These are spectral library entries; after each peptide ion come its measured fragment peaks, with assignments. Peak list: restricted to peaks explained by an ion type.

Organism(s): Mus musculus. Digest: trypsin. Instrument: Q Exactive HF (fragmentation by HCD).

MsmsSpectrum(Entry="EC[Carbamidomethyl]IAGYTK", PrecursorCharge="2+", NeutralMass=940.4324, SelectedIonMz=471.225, moz=np.array([129.066, 129.103, 130.087, 133.043, 136.076, 147.113, 157.134, 185.129, 193.098, 221.092, 230.150, 237.124, 242.150, 246.127, 247.108, 248.161, 262.086, 265.119, 272.070, 274.122, 290.081, 292.129, 304.130, 322.140, 375.167, 385.154, 393.177, 393.213, 405.214, 411.224, 450.235, 456.191, 468.246, 521.273, 539.283, 634.357, 652.368, 812.400]), i=np.array([100, 47, 23, 6, 45, 37, 5, 10, 12, 6, 18, 4, 13, 15, 4, 62, 5, 8, 62, 3, 16, 12, 4, 10, 8, 14, 12, 3, 2, 13, 6, 3, 46, 9, 79, 3, 31, 3]), label=["int(AG)", "y1-H2O", "y1-NH3", "imm(C(cam))", "imm(Y)", "y1", "int(IA-CO)", "int(IA)", "int(GY-CO)", "int(GY)", "y2-H2O", "int(YT-CO)", "int(IAG)", "int(C[Carbamidomethyl]I-CO)", "int(YT-H2O)", "y2", "a2", "int(YT)", "b2-H2O", "int(C[Carbamidomethyl]I)", "b2", "int(AGY)", "int(GYT-H2O)", "int(GYT)", "a3", "b3-H2O", "int(AGYT)", "y3-H2O", "int(IAGY)", "y3", "y4-H2O", "b4-H2O", "y4", "y5-H2O", "y5", "y6-H2O", "y6", "y7"])
How sure: high

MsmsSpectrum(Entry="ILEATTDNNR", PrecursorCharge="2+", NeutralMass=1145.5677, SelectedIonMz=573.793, moz=np.array([112.087, 155.082, 158.093, 173.092, 175.119, 183.077, 199.181, 201.087, 215.139, 227.176, 230.078, 243.134, 272.136, 289.162, 314.172, 356.219, 386.179, 403.184, 403.205, 501.205, 518.233, 601.267, 602.253, 619.281, 702.319, 703.301, 720.329, 773.356, 774.343, 791.366, 902.397, 920.408, 1015.482, 1033.492]), i=np.array([3, 4, 7, 6, 25, 3, 100, 3, 15, 38, 2, 16, 6, 5, 7, 8, 9, 2, 62, 4, 18, 2, 3, 26, 3, 2, 37, 8, 3, 66, 22, 83, 2, 17]), label=["imm(R-NH3)", "int(AT-H2O)", "y1-NH3", "int(AT)", "y1", "int(EA-H2O)", "a2", "int(EA)", "int(LE-CO)", "b2", "int(DN)", "int(LE)", "y2-NH3", "y2", "int(LEA)", "b3", "y3-NH3", "int(EATT)", "y3", "y4-NH3", "y4", "y5-H2O", "y5-NH3", "y5", "y6-H2O", "y6-NH3", "y6", "y7-H2O", "y7-NH3", "y7", "y8-H2O", "y8", "y9-H2O", "y9"])
How sure: high

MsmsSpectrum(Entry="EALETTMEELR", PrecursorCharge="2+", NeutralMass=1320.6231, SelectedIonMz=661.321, moz=np.array([112.087, 158.092, 173.092, 175.119, 183.077, 201.087, 271.177, 288.203, 296.161, 417.246, 546.286, 677.326, 778.377, 879.425, 990.460, 1008.467, 1121.550]), i=np.array([8, 25, 44, 100, 19, 36, 9, 68, 8, 13, 18, 21, 43, 82, 14, 38, 19]), label=["imm(R-NH3)", "y1-NH3", "a2", "y1", "b2-H2O", "b2", "y2-NH3", "y2", "b3-H2O", "y3", "y4", "y5", "y6", "y7", "y8-H2O", "y8", "y9"])
How sure: high

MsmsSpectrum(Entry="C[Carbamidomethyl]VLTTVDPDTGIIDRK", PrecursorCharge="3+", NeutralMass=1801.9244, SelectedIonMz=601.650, moz=np.array([129.103, 130.087, 133.043, 147.113, 159.077, 173.129, 175.108, 183.113, 185.092, 185.165, 187.144, 197.129, 201.124, 203.103, 213.087, 213.160, 215.103, 215.139, 217.082, 232.112, 260.107, 286.187, 296.125, 303.214, 312.156, 314.135, 316.151, 328.114, 371.157, 373.191, 417.198, 418.241, 484.241, 498.779, 507.784, 531.326, 557.274, 565.297, 644.410, 701.432, 784.468, 802.480, 899.493, 917.508, 996.550, 1014.560, 1129.586, 1228.654, 1329.705]), i=np.array([26, 8, 12, 5, 3, 15, 6, 2, 15, 3, 6, 8, 9, 8, 14, 2, 3, 6, 2, 100, 34, 3, 2, 19, 3, 3, 8, 3, 2, 10, 5, 7, 2, 3, 12, 18, 3, 3, 4, 19, 3, 31, 2, 11, 7, 54, 11, 3, 3]), label=["y1-H2O", "y1-NH3", "a1", "y1", "int(TG)", "int(TV-CO)", "int(TT-CO)", "int(TV-H2O)", "int(DP-CO)", "int(VL-CO)", "int(LT-CO)", "int(LT-H2O)", "int(TV)", "int(TT)", "int(DP)", "int(VL)", "int(VD)", "int(LT)", "int(DT)", "a2", "b2", "y2-NH3", "int(PDT-H2O)", "y2", "int(VDP)", "int(PDT)", "int(TVD)", "int(DPD)", "int(PDTG)", "b3", "int(TTVD)", "y3", "int(PDTGI)", "y9-H2O++", "y9++", "y4", "b5-H2O", "y10++", "y5", "y6", "y7-H2O", "y7", "y8-H2O", "y8", "y9-H2O", "y9", "y10", "y11", "y12"])
How sure: high